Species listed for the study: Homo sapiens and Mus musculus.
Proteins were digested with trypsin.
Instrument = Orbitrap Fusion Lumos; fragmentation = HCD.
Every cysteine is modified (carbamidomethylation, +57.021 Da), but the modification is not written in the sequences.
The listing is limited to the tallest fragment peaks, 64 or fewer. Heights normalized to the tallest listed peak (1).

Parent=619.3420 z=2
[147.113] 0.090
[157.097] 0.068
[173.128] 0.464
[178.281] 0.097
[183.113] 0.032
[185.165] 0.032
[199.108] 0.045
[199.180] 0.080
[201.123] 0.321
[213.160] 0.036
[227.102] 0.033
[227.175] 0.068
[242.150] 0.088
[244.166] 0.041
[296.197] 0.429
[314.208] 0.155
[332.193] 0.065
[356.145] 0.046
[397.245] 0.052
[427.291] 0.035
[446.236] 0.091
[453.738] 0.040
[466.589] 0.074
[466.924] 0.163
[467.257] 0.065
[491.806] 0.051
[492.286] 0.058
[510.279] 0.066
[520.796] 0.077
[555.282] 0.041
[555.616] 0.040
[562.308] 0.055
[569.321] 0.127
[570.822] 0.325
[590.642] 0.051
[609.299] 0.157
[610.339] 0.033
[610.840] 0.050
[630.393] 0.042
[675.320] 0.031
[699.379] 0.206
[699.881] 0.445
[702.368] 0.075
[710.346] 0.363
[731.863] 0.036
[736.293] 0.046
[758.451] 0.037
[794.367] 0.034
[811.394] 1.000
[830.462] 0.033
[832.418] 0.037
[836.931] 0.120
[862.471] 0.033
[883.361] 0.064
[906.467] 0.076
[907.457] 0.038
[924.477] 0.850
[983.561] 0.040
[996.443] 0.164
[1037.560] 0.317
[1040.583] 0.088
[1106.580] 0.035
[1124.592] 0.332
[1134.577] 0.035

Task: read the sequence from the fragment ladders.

Precursor m/z 619.3420, charge 2+, neutral mass 1236.669 Da.

Reading from the C-terminal end, the y series starts at water plus a proton (19.018):
y1 147.113: +128.095 = K
y3 332.193: +185.080 = a gap that could be A + N, or G + Q
y4 446.236: +114.043 = N
y5 609.299: +163.063 = Y
y6 710.346: +101.047 = T
y7 811.394: +101.048 = T
y8 924.477: +113.083 = L/I
y9 1037.560: +113.083 = L/I
y10 1124.592: +87.032 = S
Delta (MH+ - last y): 113.08 = L/I

From a start of one proton (1.007), the b ions read from the N-terminal end:
b2 201.123: +200.116 = a gap that could be L/I + S, or T + V
b3 314.208: +113.085 = L/I
b4 427.291: +113.083 = L/I

Sequence with mass gaps: LSLLTTYN[185.080 Da]K. Mass does not tell L from I, so L stands for either.

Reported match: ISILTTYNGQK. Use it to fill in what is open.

185.080 = GQ (calculated 185.080)
Whole peptide: calculated 1236.671 Da, measured 1236.669.

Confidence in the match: near certain
Marked peaks: 147.11 (y1); 173.13 (a2); 183.11 (b2-H2O); 199.18 (internal-IL-CO); 201.12 (b2); 227.18 (internal-IL); 296.20 (b3-H2O); 314.21 (b3); 332.19 (y3); 427.29 (b4); 446.24 (y4); 453.74 (y8-H2O²⁺); 510.28 (y9-H2O²⁺); 609.30 (y5); 610.34 (precursor-H2O²⁺); 710.35 (y6); 794.37 (y7-NH3); 811.39 (y7); 906.47 (y8-H2O); 907.46 (y8-NH3); 924.48 (y8); 1037.56 (y9); 1106.58 (y10-H2O); 1124.59 (y10)